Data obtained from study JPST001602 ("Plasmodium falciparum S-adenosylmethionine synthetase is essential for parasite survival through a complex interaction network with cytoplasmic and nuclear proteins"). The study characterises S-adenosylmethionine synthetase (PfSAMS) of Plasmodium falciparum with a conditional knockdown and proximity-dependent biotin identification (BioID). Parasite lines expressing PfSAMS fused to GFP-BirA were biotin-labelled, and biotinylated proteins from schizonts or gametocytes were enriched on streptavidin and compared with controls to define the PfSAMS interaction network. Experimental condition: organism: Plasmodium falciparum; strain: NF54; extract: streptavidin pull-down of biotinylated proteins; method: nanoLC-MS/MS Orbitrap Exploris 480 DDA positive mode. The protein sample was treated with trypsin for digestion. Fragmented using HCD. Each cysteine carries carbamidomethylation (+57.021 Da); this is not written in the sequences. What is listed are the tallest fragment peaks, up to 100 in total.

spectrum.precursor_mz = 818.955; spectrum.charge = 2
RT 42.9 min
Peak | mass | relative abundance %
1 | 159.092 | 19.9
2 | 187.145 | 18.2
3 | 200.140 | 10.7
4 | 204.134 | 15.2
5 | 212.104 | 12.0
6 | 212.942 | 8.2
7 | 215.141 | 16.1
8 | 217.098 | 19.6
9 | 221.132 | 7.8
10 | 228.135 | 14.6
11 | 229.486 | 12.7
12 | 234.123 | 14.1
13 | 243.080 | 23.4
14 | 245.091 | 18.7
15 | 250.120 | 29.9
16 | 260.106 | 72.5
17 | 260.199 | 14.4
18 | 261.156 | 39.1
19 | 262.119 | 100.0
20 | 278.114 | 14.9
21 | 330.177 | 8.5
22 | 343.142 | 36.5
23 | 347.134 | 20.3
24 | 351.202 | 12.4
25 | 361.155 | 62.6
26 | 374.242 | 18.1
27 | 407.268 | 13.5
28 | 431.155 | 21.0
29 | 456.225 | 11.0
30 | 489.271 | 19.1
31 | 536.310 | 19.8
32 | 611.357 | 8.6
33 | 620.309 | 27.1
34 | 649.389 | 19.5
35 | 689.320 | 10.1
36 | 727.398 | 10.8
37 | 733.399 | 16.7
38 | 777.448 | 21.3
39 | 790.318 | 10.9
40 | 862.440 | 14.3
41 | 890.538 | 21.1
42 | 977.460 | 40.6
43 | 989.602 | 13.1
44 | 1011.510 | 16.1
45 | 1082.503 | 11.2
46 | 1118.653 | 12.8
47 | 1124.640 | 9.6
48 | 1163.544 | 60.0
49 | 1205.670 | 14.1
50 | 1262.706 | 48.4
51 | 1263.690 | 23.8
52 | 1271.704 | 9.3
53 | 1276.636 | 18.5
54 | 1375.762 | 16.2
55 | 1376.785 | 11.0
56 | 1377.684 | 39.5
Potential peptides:
  FNIGSEVIQIEFLK [almost certain, 99%]
Modifications: none; Formula: C77H121N17O22; Theoretical neutral mass: 1635.8872 Da; Intensity explained: 31%; Precursor neutral mass: 1635.895 Da
Peak assignments:
y2	260.199
y3	407.268
y4	536.310
y5	649.389
y6	777.448
y7	890.538
y8	989.602
y9	1118.653
y10	1205.670
y11	1262.706
y12	1375.762
b2	262.119
b12	1377.684
b2-NH3	245.091
a2	234.123
Probable second peptide in the scan: MQTLWDEIMDINK [z=2] - b2 260.106, y2 261.156, b3 361.155, y3 374.242, y5 620.309, y7 862.440, y8 977.460, y9 1163.544